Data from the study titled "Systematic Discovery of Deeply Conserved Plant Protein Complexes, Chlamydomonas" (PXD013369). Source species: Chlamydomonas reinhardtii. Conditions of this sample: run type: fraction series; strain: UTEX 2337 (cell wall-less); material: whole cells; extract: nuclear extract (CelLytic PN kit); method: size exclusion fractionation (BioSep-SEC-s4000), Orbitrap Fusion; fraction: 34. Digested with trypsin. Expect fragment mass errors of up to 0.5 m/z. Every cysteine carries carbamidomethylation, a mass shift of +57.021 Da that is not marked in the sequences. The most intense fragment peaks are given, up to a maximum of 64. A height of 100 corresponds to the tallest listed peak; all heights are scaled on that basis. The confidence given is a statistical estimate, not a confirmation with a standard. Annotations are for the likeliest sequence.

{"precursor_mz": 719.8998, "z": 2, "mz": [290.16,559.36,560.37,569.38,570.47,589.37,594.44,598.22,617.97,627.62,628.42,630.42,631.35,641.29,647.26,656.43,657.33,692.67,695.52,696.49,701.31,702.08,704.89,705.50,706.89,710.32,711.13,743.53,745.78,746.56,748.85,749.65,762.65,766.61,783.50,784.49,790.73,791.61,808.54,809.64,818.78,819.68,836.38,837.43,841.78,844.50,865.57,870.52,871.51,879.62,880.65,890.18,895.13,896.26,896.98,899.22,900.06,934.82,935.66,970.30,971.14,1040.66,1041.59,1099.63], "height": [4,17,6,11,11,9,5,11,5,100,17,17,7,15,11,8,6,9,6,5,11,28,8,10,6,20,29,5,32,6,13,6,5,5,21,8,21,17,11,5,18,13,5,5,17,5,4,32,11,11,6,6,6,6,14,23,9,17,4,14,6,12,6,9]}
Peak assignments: 569.38 b6, 656.43 b7, 711.13 prec-H2O++, 783.50 y8, 784.49 y8 13C, 870.52 y9, 871.51 y9 13C, 1040.66 y11, 1041.59 y11 13C
Shortlist:
  ADLVGISPAAANALR (confidence 0.90)
Modified residues: none; Precursor mass error: -6.2 ppm; Explained intensity: 17%; Bonds covered: 3 of 14; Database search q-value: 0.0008; From protein: Peptidase M11 gametolysin domain-containing protein (CHLRE_17g718468v5, A0A2K3CQ46); Protein positions: 253-267; Organism: Chlamydomonas reinhardtii; Precursor neutral mass: 1437.785 Da; Residues whose order the peaks leave open: A1-V4, G5-I6, P8-R15